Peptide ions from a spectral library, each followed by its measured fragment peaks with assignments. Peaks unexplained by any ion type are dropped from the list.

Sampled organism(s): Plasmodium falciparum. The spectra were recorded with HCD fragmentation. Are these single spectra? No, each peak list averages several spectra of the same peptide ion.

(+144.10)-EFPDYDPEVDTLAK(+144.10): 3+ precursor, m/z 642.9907
102.055 10 Imm-E
136.076 48 Imm-Y
145.108 21 whole tag
187.145 7 int TL-CO
199.109 26 int PE-CO
213.088 11 int PD
215.140 6 int TL
217.083 8 int DT
227.104 57 int PE
246.158 7 a1+
274.153 21 b1+
279.099 7 int DY
291.216 94 y1+
326.172 9 int PEV
362.254 100 y2+
421.222 40 b2+
441.200 15 int DPEV
475.338 27 y3+
491.179 15 int PDYD
576.386 28 y4+
633.303 53 b4+
673.404 21 y5-H2O+
691.414 35 y5+
772.473 11 y6-H2O+
790.483 15 y6+
796.367 14 b5+
911.394 82 b6+
1137.489 13 b8+
Posterior probability: 0.99

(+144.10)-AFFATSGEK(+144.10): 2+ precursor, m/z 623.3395
145.109 43 whole tag
291.215 100 y1+
363.216 21 b2+
402.245 15 y2-H2O+
420.258 17 y2+
477.279 45 y3+
482.289 40 a3+
510.283 42 b3+
564.311 85 y4+
581.321 28 b4+
614.338 27 prec-H2O++
614.831 20 prec-NH3++
664.358 19 b5-H2O+
665.360 87 y5+
736.396 72 y6+
883.465 40 y7+
1030.537 21 y8+
Posterior probability: 0.99

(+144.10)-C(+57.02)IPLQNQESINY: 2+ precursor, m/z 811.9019
101.071 14 Imm-Q
102.055 11 Imm-E
136.076 52 Imm-Y
145.109 41 whole tag
173.129 17 int SI-CO
182.082 12 y1+
201.124 12 int SI
228.135 13 int IN
243.110 22 int QN
279.099 27 y2-NH3+
296.126 22 y2+
305.142 58 b1+
339.205 14 int PLQ
390.232 15 a2+
418.227 100 b2+
453.248 12 int PLQN
628.366 43 b4+
756.425 37 b5+
870.470 14 b6+
Posterior probability: 0.99